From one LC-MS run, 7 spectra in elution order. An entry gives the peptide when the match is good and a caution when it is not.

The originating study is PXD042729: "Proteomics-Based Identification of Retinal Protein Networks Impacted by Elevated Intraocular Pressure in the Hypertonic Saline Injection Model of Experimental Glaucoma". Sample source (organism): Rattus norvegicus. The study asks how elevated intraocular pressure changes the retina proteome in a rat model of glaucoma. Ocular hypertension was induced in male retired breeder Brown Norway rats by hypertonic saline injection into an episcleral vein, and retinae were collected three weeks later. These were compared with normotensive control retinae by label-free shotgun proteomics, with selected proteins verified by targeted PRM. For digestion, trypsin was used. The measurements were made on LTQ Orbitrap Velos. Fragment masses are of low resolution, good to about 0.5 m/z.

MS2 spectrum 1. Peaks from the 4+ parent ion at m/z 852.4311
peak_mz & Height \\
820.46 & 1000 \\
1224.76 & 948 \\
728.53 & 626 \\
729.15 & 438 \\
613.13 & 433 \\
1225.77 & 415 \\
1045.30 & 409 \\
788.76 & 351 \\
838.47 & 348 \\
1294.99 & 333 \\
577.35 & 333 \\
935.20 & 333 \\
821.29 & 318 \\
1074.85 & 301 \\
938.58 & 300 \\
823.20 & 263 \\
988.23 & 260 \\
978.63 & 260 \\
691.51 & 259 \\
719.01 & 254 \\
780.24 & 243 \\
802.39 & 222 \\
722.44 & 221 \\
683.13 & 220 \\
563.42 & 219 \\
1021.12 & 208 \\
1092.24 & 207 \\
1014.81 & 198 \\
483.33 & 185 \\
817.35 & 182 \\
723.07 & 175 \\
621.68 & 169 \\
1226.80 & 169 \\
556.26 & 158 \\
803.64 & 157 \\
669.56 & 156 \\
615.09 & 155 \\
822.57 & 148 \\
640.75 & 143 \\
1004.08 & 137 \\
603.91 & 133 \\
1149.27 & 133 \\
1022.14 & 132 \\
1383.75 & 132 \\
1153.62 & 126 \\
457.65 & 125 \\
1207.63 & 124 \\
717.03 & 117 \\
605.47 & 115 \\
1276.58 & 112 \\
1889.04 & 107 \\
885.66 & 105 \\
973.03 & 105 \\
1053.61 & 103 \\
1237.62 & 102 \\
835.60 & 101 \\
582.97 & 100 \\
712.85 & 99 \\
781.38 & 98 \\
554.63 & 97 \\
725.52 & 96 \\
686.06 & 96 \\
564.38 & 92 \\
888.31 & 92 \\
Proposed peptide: HTEHVTDPKEQTKAELQPLPGETEHVAEAGK (fairly high)
Calculated mass: 3405.6801 Da
Precursor mass error: +4.5 ppm
Share of listed intensity explained: 41%
Bonds covered: 6 of 30
Assignments: {"y12": 1224.76, "y12(2+)": 613.13, "y13(2+) +L": 669.56, "y16(2+) +LQP": 838.47, "y18(2+) +AE": 938.58, "y26(3+)": 935.20, "b7": 820.46, "b19(2+)": 1092.24, "b19(3+)": 728.53, "y8-H2O": 822.57, "y12-NH3": 1207.63, "b7-H2O or b14(2+)": 802.39, "b28(3+) or b9": 1045.30, "b7 M+1": 821.29, "y12 M+1": 1225.77}

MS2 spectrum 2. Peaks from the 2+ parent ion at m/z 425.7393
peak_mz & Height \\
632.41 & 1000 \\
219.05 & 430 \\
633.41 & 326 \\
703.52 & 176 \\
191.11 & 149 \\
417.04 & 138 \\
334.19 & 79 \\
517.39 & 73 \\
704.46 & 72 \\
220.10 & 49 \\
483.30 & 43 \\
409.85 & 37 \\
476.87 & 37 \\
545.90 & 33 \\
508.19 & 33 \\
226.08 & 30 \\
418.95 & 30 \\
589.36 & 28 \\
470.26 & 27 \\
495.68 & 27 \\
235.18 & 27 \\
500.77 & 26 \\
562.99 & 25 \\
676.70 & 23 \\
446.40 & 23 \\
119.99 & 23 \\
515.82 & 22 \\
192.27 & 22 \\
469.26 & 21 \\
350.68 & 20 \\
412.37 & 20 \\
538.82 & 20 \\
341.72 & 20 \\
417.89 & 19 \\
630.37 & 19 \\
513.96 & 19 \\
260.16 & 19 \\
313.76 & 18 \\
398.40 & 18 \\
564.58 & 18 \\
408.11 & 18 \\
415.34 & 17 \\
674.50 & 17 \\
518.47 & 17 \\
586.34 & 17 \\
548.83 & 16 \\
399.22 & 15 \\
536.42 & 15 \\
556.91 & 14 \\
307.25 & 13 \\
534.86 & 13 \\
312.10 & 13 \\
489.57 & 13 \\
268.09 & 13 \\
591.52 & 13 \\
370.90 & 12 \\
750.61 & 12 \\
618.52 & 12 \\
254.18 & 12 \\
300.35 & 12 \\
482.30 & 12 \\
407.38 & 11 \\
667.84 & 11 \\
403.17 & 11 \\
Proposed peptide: FADASVLK (high)
Calculated mass: 849.4596 Da
Precursor mass error: +5.2 ppm
Share of listed intensity explained: 70%
Bonds covered: 5 of 7
Assignments: {"y4": 446.40, "y5 +A": 517.39, "y6 +D": 632.41, "y7 +A": 703.52, "b2 +FA": 219.05, "b3 +D": 334.19, "b7": 704.46, "a2": 191.11, "precursor-H2O(2+)": 417.04, "y5 M+1": 518.47, "y6 M+1": 633.41}

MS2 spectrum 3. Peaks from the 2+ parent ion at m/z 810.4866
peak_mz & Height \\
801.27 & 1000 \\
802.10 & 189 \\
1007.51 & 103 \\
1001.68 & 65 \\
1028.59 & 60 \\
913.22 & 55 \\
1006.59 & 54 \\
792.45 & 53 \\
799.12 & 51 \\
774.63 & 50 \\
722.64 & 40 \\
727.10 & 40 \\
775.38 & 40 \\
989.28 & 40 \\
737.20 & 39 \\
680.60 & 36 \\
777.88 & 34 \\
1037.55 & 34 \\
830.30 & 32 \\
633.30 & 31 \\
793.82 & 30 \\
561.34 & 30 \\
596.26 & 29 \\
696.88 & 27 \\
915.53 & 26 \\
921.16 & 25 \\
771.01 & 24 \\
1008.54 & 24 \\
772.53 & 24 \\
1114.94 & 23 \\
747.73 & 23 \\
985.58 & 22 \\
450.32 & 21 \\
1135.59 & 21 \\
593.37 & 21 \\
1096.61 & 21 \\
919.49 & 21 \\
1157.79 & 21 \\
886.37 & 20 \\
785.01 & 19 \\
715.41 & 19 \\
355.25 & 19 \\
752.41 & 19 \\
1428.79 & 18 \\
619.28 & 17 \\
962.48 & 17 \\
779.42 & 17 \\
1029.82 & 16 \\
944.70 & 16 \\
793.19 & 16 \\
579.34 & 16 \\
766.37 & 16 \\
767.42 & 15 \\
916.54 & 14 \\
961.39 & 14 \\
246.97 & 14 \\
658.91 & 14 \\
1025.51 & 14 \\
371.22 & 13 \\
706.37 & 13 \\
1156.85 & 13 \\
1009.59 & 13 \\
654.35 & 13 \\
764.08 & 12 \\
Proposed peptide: AGVHVKLPLLSKDSR (low)
Assignments: {"y12(2+)": 696.88, "precursor-H2O(2+)": 801.27}

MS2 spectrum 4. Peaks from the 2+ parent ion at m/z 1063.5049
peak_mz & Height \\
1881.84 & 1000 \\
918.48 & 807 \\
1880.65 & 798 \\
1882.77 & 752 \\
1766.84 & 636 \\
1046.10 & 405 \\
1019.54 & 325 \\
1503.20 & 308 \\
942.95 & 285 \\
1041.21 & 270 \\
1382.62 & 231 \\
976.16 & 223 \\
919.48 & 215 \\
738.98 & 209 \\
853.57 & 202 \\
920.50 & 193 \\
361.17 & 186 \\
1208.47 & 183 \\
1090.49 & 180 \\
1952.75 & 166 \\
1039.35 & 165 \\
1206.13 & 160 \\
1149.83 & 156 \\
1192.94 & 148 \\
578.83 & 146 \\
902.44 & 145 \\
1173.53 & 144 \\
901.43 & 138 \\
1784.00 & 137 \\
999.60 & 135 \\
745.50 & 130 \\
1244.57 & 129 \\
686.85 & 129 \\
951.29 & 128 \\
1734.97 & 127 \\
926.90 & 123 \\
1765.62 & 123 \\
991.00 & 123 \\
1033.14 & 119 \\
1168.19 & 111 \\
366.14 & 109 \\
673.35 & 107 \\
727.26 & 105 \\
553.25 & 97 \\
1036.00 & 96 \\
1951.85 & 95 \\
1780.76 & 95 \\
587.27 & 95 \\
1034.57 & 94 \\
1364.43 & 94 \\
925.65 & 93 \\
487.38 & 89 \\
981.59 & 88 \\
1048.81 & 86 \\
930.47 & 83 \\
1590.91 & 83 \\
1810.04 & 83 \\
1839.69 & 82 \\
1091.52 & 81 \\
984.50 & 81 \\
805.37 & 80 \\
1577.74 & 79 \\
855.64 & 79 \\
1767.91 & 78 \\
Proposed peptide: AMTTLNIQYGDSARQDDAR (fairly high)
Calculated mass: 2124.9858 Da
Precursor mass error: +4.4 ppm
Share of listed intensity explained: 36%
Bonds covered: 6 of 18
Assignments: {"y3 +DAR": 361.17, "y8": 918.48, "y10 +GD": 1090.49, "b7": 745.50, "b11": 1208.47, "b16": 1765.62, "b17 +D": 1880.65, "b18 +A": 1951.85, "y5-NH3": 587.27, "y8-NH3": 901.43, "y13-H2O(2+)": 738.98, "b7-H2O": 727.26, "b8-H2O": 855.64, "y8 M+1": 919.48, "y10 M+1": 1091.52, "b17 M+1": 1881.84}

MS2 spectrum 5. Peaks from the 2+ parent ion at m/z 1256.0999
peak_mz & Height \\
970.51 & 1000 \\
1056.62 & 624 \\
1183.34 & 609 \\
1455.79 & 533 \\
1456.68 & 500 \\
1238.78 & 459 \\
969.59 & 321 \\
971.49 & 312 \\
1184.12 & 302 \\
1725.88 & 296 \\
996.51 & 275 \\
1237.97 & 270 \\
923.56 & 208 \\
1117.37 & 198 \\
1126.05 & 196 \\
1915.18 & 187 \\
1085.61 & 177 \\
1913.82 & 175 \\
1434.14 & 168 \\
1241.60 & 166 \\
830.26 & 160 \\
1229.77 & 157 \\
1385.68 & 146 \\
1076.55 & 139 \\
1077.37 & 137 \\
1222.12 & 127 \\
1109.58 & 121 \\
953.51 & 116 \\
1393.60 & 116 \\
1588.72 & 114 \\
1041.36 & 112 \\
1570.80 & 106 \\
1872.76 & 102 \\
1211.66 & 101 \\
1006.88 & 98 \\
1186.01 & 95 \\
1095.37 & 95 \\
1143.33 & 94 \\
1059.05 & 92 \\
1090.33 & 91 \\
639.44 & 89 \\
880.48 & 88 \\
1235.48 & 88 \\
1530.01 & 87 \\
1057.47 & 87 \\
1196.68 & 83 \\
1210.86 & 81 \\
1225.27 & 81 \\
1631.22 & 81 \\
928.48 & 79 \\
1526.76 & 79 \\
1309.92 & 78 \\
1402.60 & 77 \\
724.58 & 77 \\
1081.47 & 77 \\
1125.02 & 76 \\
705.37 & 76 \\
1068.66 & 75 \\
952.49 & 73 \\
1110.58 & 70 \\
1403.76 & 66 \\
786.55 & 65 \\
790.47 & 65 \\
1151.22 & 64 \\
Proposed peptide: LIQFHFHWGSSDGQGSEHTVNK (fairly high)
Calculated mass: 2510.1727 Da
Precursor mass error: +5.0 ppm
Share of listed intensity explained: 41%
Bonds covered: 9 of 21
Protein's organism: Rattus norvegicus
Assignments: {"y10": 1056.62, "y14": 1402.60, "y15 +W": 1588.72, "y16 +H": 1725.88, "y20(2+)": 1143.33, "b5": 639.44, "b6 +F": 786.55, "b7 +H": 923.56, "b8 +W": 1109.58, "b12": 1455.79, "b17": 1913.82, "b19(2+) +HT": 1076.55, "b21(2+) +VN": 1183.34, "y12-NH3": 1241.60, "y14-NH3": 1385.68, "y15-H2O": 1570.80, "y18-H2O(2+)": 996.51, "y10 M+1": 1057.47, "b8 M+1": 1110.58, "y14 M+1": 1403.76, "b12 M+1": 1456.68}

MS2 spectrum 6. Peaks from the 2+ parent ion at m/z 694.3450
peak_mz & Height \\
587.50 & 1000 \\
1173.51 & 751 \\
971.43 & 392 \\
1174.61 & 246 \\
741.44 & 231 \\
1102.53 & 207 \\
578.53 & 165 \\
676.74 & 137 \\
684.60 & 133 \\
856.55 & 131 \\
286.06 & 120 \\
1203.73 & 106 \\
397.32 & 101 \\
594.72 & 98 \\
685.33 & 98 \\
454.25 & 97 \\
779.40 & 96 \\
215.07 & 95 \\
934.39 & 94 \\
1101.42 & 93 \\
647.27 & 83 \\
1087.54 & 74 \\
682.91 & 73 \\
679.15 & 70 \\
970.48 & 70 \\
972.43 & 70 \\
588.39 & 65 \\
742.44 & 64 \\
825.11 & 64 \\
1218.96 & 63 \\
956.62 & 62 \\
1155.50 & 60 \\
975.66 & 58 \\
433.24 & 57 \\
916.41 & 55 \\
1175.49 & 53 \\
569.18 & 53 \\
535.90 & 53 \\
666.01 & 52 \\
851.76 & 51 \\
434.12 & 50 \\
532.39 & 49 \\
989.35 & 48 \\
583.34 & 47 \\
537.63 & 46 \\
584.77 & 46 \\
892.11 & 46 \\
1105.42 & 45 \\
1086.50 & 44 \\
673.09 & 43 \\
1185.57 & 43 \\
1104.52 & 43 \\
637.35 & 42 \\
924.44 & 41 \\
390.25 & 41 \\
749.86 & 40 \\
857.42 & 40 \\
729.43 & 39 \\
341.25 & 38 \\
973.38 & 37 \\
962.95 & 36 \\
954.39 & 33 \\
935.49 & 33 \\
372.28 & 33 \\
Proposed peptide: DVFGLDFGTTSTK (fairly high)
Calculated mass: 1386.6667 Da
Precursor mass error: +6.3 ppm
Share of listed intensity explained: 48%
Bonds covered: 3 of 12
Protein's organism: Rattus norvegicus
Assignments: {"y7": 741.44, "y8 +D": 856.55, "y11 +FGL": 1173.51, "y11(2+)": 587.50, "b2 +DV": 215.07, "b5 +FGL": 532.39, "b6 +D": 647.27, "y11-H2O": 1155.50, "y11-H2O(2+)": 578.53, "b9-H2O": 934.39, "a9": 924.44, "precursor-H2O(2+)": 685.33, "y7 M+1": 742.44, "y8 M+1": 857.42, "b9-H2O M+1": 935.49, "y11 M+1": 1174.61}

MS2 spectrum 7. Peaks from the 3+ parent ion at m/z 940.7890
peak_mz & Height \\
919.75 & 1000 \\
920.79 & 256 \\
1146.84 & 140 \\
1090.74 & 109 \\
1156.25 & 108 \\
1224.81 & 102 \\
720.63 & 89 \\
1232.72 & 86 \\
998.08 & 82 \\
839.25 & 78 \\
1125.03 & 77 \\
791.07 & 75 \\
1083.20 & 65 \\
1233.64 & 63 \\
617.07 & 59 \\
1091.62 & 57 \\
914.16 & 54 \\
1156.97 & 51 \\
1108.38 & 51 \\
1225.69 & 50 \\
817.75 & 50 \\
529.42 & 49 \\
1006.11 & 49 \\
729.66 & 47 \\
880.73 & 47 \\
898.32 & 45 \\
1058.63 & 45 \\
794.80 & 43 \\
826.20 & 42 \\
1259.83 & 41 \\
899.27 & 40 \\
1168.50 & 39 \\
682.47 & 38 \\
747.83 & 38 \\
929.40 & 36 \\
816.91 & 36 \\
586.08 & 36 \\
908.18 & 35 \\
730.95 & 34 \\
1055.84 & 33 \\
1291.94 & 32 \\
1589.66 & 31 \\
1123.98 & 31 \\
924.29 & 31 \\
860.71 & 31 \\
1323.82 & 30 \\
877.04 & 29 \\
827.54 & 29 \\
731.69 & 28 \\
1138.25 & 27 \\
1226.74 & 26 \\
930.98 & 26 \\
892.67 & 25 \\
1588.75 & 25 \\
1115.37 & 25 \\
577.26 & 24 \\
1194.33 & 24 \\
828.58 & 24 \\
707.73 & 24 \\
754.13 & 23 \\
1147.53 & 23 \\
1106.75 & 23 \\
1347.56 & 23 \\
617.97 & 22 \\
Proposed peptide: KLMHMADTIEEGTMPKEM(+15.99)SDIIQR (fairly high)
Calculated mass: 2819.3326 Da
Precursor mass error: +4.5 ppm
Share of listed intensity explained: 22%
Bonds covered: 8 of 23
Assignments: {"y4": 529.42, "y10": 1232.72, "y19(2+)": 1090.74, "y20(2+) +M": 1156.25, "y21(2+) +H": 1224.81, "b7": 827.54, "b14": 1588.75, "b20(2+)": 1146.84, "b22(2+) +II": 1259.83, "b23(2+) +Q": 1323.82, "b13-H2O(2+) or b19-H2O(3+)": 720.63, "y10 M+1": 1233.64, "b14 M+1": 1589.66}